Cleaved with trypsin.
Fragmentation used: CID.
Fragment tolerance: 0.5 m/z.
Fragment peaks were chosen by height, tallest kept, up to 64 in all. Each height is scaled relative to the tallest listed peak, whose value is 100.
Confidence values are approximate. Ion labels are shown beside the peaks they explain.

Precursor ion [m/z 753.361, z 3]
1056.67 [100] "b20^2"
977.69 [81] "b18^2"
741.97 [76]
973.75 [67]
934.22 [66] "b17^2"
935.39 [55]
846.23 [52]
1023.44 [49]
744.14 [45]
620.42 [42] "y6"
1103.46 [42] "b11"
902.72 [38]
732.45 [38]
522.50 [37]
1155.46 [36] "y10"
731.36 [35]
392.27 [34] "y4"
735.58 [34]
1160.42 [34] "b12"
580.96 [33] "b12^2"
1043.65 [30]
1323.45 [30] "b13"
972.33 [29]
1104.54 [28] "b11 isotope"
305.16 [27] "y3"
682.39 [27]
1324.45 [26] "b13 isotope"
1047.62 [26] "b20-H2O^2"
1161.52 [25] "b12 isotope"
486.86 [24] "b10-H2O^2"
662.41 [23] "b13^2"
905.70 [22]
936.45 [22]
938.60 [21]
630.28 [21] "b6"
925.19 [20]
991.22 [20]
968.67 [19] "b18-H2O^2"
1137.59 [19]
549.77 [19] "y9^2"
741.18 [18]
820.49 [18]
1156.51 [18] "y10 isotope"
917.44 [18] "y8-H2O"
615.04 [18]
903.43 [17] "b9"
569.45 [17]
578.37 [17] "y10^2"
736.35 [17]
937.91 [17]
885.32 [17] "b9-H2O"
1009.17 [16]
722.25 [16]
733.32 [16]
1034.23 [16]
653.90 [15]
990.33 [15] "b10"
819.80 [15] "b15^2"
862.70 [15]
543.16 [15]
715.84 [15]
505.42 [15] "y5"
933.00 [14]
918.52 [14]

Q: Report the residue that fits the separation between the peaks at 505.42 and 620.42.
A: Delta = 115.00; match: aspartate (D) (residue mass 115.03).

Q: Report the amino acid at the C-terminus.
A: K = lysine.

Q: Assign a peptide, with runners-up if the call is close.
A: SPVFAQDGTSIGYWEDLSGTK
Confidence: 99%

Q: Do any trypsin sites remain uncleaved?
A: No missed sites.

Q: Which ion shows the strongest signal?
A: m/z 1056.67 = b20^2; the first 20 residues (SPVFAQDGTSIGYWEDLSGT), charge 2+.